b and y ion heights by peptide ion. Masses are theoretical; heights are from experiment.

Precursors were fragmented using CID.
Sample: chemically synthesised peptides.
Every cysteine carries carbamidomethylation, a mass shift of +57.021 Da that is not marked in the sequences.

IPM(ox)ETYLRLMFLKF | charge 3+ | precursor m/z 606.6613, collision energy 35
peak(510.763, 15)(b8^2) peak(554.334, 15)(y4)
peak(567.305, 15)(b9^2) peak(588.270, 15)(b5)
peak(632.825, 15)(b10^2) peak(666.381, 23)(y10^2)
peak(706.359, 100)(b11^2) peak(730.902, 31)(y11^2)
peak(762.901, 69)(b12^2) peak(804.420, 69)(y12^2)
peak(826.949, 46)(b13^2) peak(852.946, 100)(y13^2)

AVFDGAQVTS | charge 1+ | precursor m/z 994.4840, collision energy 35
peak(433.208, 2)(b4) peak(434.225, 3)(y4)
peak(490.230, 1)(b5) peak(561.267, 8)(b6)
peak(562.283, 2)(y6) peak(677.310, 6)(y7)
peak(689.325, 26)(b7) peak(788.394, 100)(b8)
peak(824.378, 12)(y8) peak(889.441, 47)(b9)

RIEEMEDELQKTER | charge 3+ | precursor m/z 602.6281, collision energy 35
peak(175.119, 8)(y1) peak(267.156, 4)(y4^2)
peak(270.192, 4)(b2) peak(304.162, 8)(y2)
peak(330.163, 3)(b5^2) peak(331.185, 5)(y5^2)
peak(387.727, 25)(y6^2) peak(394.684, 2)(b6^2)
peak(399.235, 15)(b3) peak(405.209, 57)(y3)
peak(452.197, 77)(b7^2) peak(509.762, 29)(y8^2)
peak(516.719, 11)(b8^2) peak(528.278, 34)(b4)
peak(533.304, 80)(y4) peak(573.261, 4)(b9^2)
peak(574.283, 19)(y9^2) peak(639.803, 13)(y10^2)
peak(659.318, 29)(b5) peak(661.363, 81)(y5)
peak(701.338, 1)(b11^2) peak(704.325, 8)(y11^2)
peak(751.861, 5)(b12^2) peak(768.846, 2)(y12^2)
peak(774.447, 25)(y6) peak(788.361, 43)(b6)
peak(816.383, 21)(b13^2) peak(825.388, 15)(y13^2)
peak(903.489, 100)(y7) peak(1018.516, 8)(y8)
peak(1032.430, 71)(b8) peak(1145.514, 22)(b9)
peak(1147.559, 5)(y9) peak(1273.573, 19)(b10)

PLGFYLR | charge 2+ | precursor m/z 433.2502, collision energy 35
peak(175.119, 2)(y1) peak(211.144, 20)(b2)
peak(268.166, 4)(b3) peak(288.203, 2)(y2)
peak(415.234, 4)(b4) peak(451.266, 8)(y3)
peak(598.335, 6)(y4) peak(655.356, 100)(y5)
peak(691.381, 1)(b6) peak(768.440, 15)(y6)

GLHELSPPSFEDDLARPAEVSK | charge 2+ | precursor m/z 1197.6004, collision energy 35
peak(437.214, 8)(b4) peak(550.298, 12)(b5)
peak(630.346, 6)(y6) peak(637.330, 40)(b6)
peak(734.383, 3)(b7) peak(786.447, 4)(y7)
peak(857.484, 3)(y8) peak(879.439, 8)(y16^2)
peak(918.468, 2)(b9) peak(922.955, 2)(y17^2)
peak(970.568, 31)(y9) peak(979.497, 3)(y18^2)
peak(1031.497, 5)(b19^2) peak(1044.018, 7)(y19^2)
peak(1065.536, 4)(b10) peak(1081.032, 18)(b20^2)
peak(1085.595, 27)(y10) peak(1112.548, 23)(y20^2)
peak(1124.548, 10)(b21^2) peak(1309.606, 15)(b12)
peak(1329.664, 4)(y12) peak(1424.633, 16)(b13)
peak(1476.733, 4)(y13) peak(1537.717, 3)(b14)
peak(1563.765, 8)(y14) peak(1608.754, 5)(b15)
peak(1660.818, 14)(y15) peak(1757.870, 100)(y16)
peak(1764.855, 9)(b16) peak(1844.902, 29)(y17)
peak(1957.987, 9)(y18)

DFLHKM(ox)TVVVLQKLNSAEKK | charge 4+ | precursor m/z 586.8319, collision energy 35
peak(226.126, 3)(y6^3) peak(257.126, 2)(b4^2)
peak(263.103, 7)(b2) peak(275.208, 6)(y2)
peak(330.169, 1)(b8^3) peak(338.685, 2)(y6^2)
peak(349.205, 2)(y9^3) peak(363.192, 2)(b9^3)
peak(376.187, 4)(b3) peak(386.900, 3)(y10^3)
peak(394.692, 2)(b6^2) peak(395.227, 5)(y7^2)
peak(396.214, 2)(b10^3) peak(404.250, 2)(y3)
peak(419.922, 4)(y11^3) peak(433.909, 2)(b11^3)
peak(445.215, 11)(b7^2) peak(452.945, 5)(y12^3)
peak(459.274, 5)(y8^2) peak(475.287, 3)(y4)
peak(476.595, 4)(b12^3) peak(485.968, 20)(y13^3)
peak(494.750, 28)(b8^2) peak(513.246, 10)(b4)
peak(519.651, 5)(y14^3) peak(523.304, 15)(y9^2)
peak(544.284, 23)(b9^2) peak(556.988, 9)(b14^3)
peak(562.320, 7)(y5) peak(568.662, 26)(y15^3)
peak(579.846, 4)(y10^2) peak(593.818, 4)(b10^2)
peak(595.003, 3)(b15^3) peak(611.361, 8)(y16^3)
peak(624.013, 4)(b16^3) peak(629.380, 34)(y11^2)
peak(641.341, 9)(b5) peak(647.692, 5)(b17^3)
peak(650.360, 12)(b11^2) peak(657.047, 20)(y17^3)
peak(676.362, 13)(y6) peak(678.914, 100)(y12^2)
peak(690.707, 8)(b18^3) peak(694.742, 12)(y18^3)
peak(714.389, 9)(b12^2) peak(728.448, 12)(y13^2)
peak(733.405, 10)(b19^3) peak(743.764, 6)(y19^3)
peak(778.972, 9)(y14^2) peak(788.376, 6)(b6)
peak(789.446, 9)(y7) peak(834.979, 2)(b14^2)
peak(852.490, 4)(y15^2) peak(889.424, 2)(b7)
peak(892.000, 2)(b15^2) peak(916.537, 3)(y16^2)
peak(917.541, 5)(y8) peak(935.516, 2)(b16^2)
peak(971.035, 3)(b17^2) peak(988.492, 3)(b8)
peak(1035.556, 7)(b18^2) peak(1045.600, 2)(y9)
peak(1087.560, 2)(b9)

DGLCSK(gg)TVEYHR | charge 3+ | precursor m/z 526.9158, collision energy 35
peak(173.056, 2)(b2) peak(175.119, 2)(y1)
peak(238.124, 3)(y3^2) peak(286.140, 9)(b3)
peak(302.646, 2)(y4^2) peak(312.178, 7)(y2)
peak(352.180, 8)(y5^2) peak(388.174, 1)(b6^2)
peak(402.704, 10)(y6^2) peak(438.698, 4)(b7^2)
peak(446.170, 6)(b4) peak(475.241, 23)(y3)
peak(488.232, 3)(b8^2) peak(552.753, 2)(b9^2)
peak(567.289, 35)(y8^2) peak(604.284, 38)(y4)
peak(634.285, 1)(b10^2) peak(647.304, 100)(y9^2)
peak(702.814, 2)(b11^2) peak(703.352, 18)(y5)
peak(732.357, 2)(y11^2) peak(775.340, 2)(b6)
peak(804.400, 6)(y6) peak(876.388, 3)(b7)
peak(975.456, 1)(b8)

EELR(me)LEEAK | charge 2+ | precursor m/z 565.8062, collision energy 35
peak(218.150, 40)(y2) peak(259.092, 2)(b2)
peak(347.193, 7)(y3) peak(436.764, 64)(y7^2)
peak(476.235, 2)(y4) peak(492.753, 2)(b8^2)
peak(501.285, 14)(y8^2) peak(542.293, 3)(b4)
peak(589.319, 5)(y5) peak(655.377, 9)(b5)
peak(759.436, 1)(y6) peak(784.420, 23)(b6)
peak(872.520, 2)(y7) peak(913.463, 100)(b7)
peak(984.500, 37)(b8) peak(1001.563, 1)(y8)

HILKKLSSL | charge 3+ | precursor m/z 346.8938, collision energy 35
peak(110.071, 6)(Imm-H) peak(132.102, 20)(y1)
peak(219.134, 6)(y2) peak(246.668, 4)(b4^2)
peak(251.150, 20)(b2) peak(306.166, 2)(y3)
peak(310.716, 16)(b5^2) peak(338.224, 6)(y6^2)
peak(364.234, 4)(b3) peak(367.258, 8)(b6^2)
peak(394.766, 4)(y7^2) peak(410.774, 14)(b7^2)
peak(419.250, 2)(y4) peak(451.308, 8)(y8^2)
peak(454.290, 100)(b8^2) peak(492.329, 2)(b4)
peak(547.345, 6)(y5) peak(675.440, 2)(y6)

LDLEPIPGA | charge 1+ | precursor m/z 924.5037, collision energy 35
peak(342.202, 2)(b3) peak(454.266, 20)(y5)
peak(471.245, 11)(b4) peak(568.298, 9)(b5)
peak(681.382, 100)(b6) peak(696.393, 2)(y7)
peak(811.420, 1)(y8) peak(835.456, 6)(b8)

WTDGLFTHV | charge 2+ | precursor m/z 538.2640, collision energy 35
peak(255.145, 9)(y2) peak(288.134, 28)(b2)
peak(356.193, 27)(y3) peak(403.161, 7)(b3)
peak(460.183, 3)(b4) peak(479.725, 11)(b8^2)
peak(503.261, 73)(y4) peak(573.267, 10)(b5)
peak(616.345, 7)(y5) peak(673.367, 21)(y6)
peak(720.335, 3)(b6) peak(788.394, 100)(y7)
peak(889.441, 18)(y8) peak(958.442, 1)(b8)

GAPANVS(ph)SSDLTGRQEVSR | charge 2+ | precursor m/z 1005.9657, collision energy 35
peak(361.219, 6)(y3) peak(490.262, 5)(y4)
peak(510.267, 4)(b6) peak(523.291, 7)(y9^2)
peak(580.805, 8)(y10^2) peak(618.321, 4)(y5)
peak(624.321, 3)(y11^2) peak(667.837, 33)(y12^2)
peak(677.265, 5)(b7) peak(697.309, 2)(b14^2)
peak(751.336, 25)(y13^2) peak(761.338, 6)(b15^2)
peak(764.297, 3)(b8) peak(774.422, 3)(y6)
peak(800.870, 5)(y14^2) peak(825.860, 2)(b16^2)
peak(831.443, 12)(y7) peak(851.329, 8)(b9)
peak(875.394, 7)(b17^2) peak(893.410, 100)(y16^2)
peak(918.910, 8)(b18^2) peak(941.936, 100)(y17^2)
peak(966.356, 52)(b10) peak(977.455, 9)(y18^2)
peak(1045.575, 57)(y9) peak(1079.441, 2)(b11)
peak(1160.602, 6)(y10) peak(1180.488, 1)(b12)
peak(1247.634, 13)(y11) peak(1334.666, 16)(y12)
peak(1393.611, 2)(b14) peak(1501.664, 6)(y13)
peak(1521.669, 3)(b15) peak(1600.733, 2)(y14)
peak(1650.712, 5)(b16) peak(1749.780, 5)(b17)
peak(1836.812, 1)(b18)

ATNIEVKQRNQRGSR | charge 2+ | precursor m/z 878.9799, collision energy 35
peak(614.853, 27)(y10^2) peak(717.375, 7)(y6)
peak(719.897, 13)(b12^2) peak(756.425, 13)(b7)
peak(791.924, 100)(b14^2) peak(792.938, 27)(y13^2)
peak(1040.585, 7)(b9) peak(1154.628, 13)(b10)